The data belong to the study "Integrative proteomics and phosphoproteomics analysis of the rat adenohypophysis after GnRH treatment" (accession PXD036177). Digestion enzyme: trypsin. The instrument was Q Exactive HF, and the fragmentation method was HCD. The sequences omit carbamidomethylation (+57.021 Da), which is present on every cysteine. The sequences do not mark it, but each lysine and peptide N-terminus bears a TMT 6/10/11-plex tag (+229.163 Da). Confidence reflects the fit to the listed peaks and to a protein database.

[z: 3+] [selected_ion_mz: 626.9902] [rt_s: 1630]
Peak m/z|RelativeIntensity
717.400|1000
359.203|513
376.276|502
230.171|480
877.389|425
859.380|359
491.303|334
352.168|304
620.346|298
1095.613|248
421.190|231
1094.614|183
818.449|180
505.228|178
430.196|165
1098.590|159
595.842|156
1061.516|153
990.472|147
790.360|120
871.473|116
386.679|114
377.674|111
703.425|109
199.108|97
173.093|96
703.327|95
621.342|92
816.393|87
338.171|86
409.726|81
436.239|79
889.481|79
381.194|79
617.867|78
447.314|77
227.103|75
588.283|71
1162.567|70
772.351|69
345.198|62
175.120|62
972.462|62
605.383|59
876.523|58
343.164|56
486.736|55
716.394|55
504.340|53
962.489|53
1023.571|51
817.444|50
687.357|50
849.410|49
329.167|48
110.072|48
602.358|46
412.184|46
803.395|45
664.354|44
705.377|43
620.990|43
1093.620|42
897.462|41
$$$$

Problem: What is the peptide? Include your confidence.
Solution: DCPTSSLATPEDK
P(correct): 99%

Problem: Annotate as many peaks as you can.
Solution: int AT = 173.093, int PT = 199.108, int PE = 227.103, intact tag = 230.171, b1 = 345.198, y4++ = 359.203, y1 = 376.276, y5++ = 409.726, y6-H2O++ = 436.239, y2 = 491.303, b2 = 505.228, y3 = 620.346, prec-H2O+++ = 620.990, b4 = 703.327, y4 = 717.400, b5-H2O = 772.351, b5 = 790.360, y5 = 818.449, b6-H2O = 859.380, y6-H2O = 871.473, b6 = 877.389, y6 = 889.481, b7-H2O = 972.462, b7 = 990.472, b8 = 1061.516, b9 = 1162.567